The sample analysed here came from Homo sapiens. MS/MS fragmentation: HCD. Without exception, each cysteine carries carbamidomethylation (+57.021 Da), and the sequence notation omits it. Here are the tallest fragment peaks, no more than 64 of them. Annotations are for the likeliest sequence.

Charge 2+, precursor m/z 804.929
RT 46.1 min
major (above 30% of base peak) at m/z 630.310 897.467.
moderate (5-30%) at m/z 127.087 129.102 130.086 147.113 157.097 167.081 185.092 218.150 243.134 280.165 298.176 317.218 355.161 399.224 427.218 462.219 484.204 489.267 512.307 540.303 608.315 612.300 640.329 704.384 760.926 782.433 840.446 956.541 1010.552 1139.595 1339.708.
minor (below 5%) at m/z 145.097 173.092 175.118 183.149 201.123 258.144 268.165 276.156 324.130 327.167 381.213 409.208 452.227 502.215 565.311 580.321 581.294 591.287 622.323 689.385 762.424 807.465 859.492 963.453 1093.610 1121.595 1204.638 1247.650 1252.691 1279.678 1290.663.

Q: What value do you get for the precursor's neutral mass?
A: Computed: 1607.843 Da. Method: (m/z − 1.00728) × 2.

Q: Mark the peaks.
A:
- y(1) +K, 147.113
- y(2) +E, 276.156
- y(4) +GE, 462.219
- y(6) +PA, 630.310
- y(8) +PI, 840.446
- y(9) +G, 897.467
- y(10) +L, 1010.552
- y(11) +E, 1139.595
- y(13) +SL, 1339.708
- b(2) +AT, 173.092
- y(1)-H2O, 129.102
- y(1)-NH3, 130.086
- y(2)-H2O, 258.144
- y(6)-H2O, 612.300
- b(6)-H2O, 581.294
- a(2), 145.097
- internal PS-CO, 157.097
- internal PS-H2O, 167.081
- internal PS, 185.092
- internal SL, 201.123
- internal LE, 243.134
- internal LGP, 268.165
- internal PSL-H2O, 280.165
- internal PSL, 298.176
- internal PAGE, 355.161
- internal TPSL, 399.224
- internal PSLE, 427.218
- internal PAGEE, 484.204
- internal PSLEL, 540.303

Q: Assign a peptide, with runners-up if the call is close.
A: ATPSLELGPIPAGEEK
Assignment confidence: high